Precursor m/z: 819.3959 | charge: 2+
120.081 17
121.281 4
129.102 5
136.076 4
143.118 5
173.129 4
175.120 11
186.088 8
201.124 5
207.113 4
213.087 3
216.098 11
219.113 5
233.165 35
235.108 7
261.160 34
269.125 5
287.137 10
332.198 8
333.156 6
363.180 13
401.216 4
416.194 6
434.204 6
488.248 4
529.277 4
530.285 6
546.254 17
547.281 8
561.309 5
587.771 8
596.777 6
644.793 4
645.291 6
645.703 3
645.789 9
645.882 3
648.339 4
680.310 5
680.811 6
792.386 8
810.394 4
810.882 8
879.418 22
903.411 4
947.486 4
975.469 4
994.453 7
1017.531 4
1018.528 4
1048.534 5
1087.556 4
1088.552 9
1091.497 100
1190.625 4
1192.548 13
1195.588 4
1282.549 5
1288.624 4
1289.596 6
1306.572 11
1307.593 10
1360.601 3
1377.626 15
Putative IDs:
#1 IFANTPDSGC[Carbamidomethyl]VLGMR: very strong
PTMs: carbamidomethylation on C10
Calculated monoisotopic mass: 1636.7701 Da
Mass error: +4.3 ppm
Bonds covered: 10 of 14
Protein match: ATP-dependent 6-phosphofructokinase, muscle type (Pfkm, P47857)
Residues: 700-714
Taxon: Mus musculus
Observed mass: 1636.777 Da
Stretches of unproven order: I1-F2, C10-L12, G13-M14
Fragment annotation:
120.081 17 Imm-F
121.281 4 unassigned
129.102 5 unassigned
136.076 4 unassigned
143.118 5 unassigned
173.129 4 unassigned
175.120 11 y1
186.088 8 internal-AN
201.124 5 unassigned
207.113 4 unassigned
213.087 3 internal-PD
216.098 11 internal-NT
219.113 5 internal-FA
233.165 35 a2
235.108 7 unassigned
261.160 34 b2
269.125 5 internal-ANT-H2O
287.137 10 internal-ANT
332.198 8 b3
333.156 6 internal-FAN
363.180 13 y3
401.216 4 unassigned
416.194 6 unassigned
434.204 6 internal-FANT
488.248 4 unassigned
529.277 4 b5-H2O
530.285 6 unassigned
546.254 17 y10^2
547.281 8 b5
561.309 5 unassigned
587.771 8 y11-H2O^2
596.777 6 y11^2
644.793 4 y12-H2O^2
645.291 6 y12-NH3^2
645.703 3 unassigned
645.789 9 y12-NH3^2 isotope
645.882 3 unassigned
648.339 4 unassigned
680.310 5 y13-H2O^2
680.811 6 y13-NH3^2
792.386 8 y7
810.394 4 precursor-H2O^2
810.882 8 precursor-NH3^2
879.418 22 y8
903.411 4 b9
947.486 4 unassigned
975.469 4 unassigned
994.453 7 y9
1017.531 4 unassigned
1018.528 4 unassigned
1048.534 5 unassigned
1087.556 4 unassigned
1088.552 9 unassigned
1091.497 100 y10
1190.625 4 unassigned
1192.548 13 y11
1195.588 4 unassigned
1282.549 5 unassigned
1288.624 4 unassigned
1289.596 6 unassigned
1306.572 11 y12
1307.593 10 unassigned
1360.601 3 y13-NH3
1377.626 15 y13

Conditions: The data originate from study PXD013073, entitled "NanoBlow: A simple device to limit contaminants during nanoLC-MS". Material from Mus musculus was analysed. Recorded for this sample: material: brain tryptic digest; dose: 100 ng peptide injected. Digest: trypsin. Acquired on Q Exactive with HCD.